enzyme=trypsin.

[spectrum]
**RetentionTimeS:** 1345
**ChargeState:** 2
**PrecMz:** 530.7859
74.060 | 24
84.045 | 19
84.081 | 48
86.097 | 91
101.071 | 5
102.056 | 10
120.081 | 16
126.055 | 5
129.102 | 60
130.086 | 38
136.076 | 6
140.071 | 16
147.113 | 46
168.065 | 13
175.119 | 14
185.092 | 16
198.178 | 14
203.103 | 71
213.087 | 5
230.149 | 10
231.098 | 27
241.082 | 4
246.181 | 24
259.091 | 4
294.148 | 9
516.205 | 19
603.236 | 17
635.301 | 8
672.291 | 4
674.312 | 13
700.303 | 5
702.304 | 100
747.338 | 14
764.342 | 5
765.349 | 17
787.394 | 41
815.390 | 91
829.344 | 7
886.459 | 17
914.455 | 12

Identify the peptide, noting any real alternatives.
RDEDSVIVK - near certain, 98%

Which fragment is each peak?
{"y1": 147.113, "y2": 246.181, "b4": 516.205, "b5": 603.236, "b6": 702.304, "b7": 815.390, "b8": 914.455, "y1-H2O": 129.102, "y1-NH3": 130.086, "y8-H2O": 886.459, "a6": 674.312, "a7": 787.394, "imm(E-H2O)": 84.045, "imm(K-NH3)": 84.081, "imm(L/I)": 86.097, "imm(E)": 102.056}

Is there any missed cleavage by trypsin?
1, C-terminal to R1.

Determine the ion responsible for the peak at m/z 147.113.
m/z 147.113 is identified as y1, representing the last residue (K), charge 1+.